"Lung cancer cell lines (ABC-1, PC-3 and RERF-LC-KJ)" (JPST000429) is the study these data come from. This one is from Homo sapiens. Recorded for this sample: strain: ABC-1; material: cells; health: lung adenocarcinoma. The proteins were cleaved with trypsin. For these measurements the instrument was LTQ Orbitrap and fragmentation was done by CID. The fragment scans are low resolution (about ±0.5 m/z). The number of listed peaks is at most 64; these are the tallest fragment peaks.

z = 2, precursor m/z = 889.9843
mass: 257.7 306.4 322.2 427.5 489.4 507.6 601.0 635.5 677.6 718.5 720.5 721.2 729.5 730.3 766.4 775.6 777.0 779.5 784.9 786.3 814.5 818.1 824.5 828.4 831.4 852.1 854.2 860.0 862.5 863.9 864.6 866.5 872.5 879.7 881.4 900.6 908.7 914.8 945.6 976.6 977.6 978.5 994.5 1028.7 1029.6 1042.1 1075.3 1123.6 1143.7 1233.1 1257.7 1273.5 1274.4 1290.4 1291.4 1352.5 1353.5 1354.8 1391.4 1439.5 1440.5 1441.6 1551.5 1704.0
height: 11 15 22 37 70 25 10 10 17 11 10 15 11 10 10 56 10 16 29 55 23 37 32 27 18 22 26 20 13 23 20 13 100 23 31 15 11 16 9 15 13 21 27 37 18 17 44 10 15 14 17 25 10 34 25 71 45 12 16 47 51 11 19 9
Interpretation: NPQSPNLQNPTVTLQK
Probability correct: 0.90
PTMs: none
Molecular formula: C76H127N23O26
Calculated monoisotopic mass: 1777.9323 Da
Intensity explained: 40%
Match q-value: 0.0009
Protein: Exophilin-5 (EXPH5, Q8NEV8)
Position in protein: 640-655
Order not shown by the fragments: N1-Q3, P5-L7, P10-V12, T13-K16
Peaks accounted for: b(3)-H2O+ at 322.2; b(4)+ at 427.5; y(4)+ at 489.4; y(13)++ at 720.5; y(7)+ at 786.3; b(8)-NH3+ at 862.5; precursor-H2O++ at 881.4; y(8)+ at 900.6; y(9)+ at 1028.7; y(9)+ iso1 at 1029.6; y(10)-H2O+ at 1123.6; b(12)-NH3+ at 1273.5; b(12)-NH3+ iso1 at 1274.4; b(12)+ at 1290.4; b(12)+ iso1 at 1291.4; y(12)+ at 1352.5; y(12)+ iso1 at 1353.5; y(13)+ at 1439.5; y(13)+ iso1 at 1440.5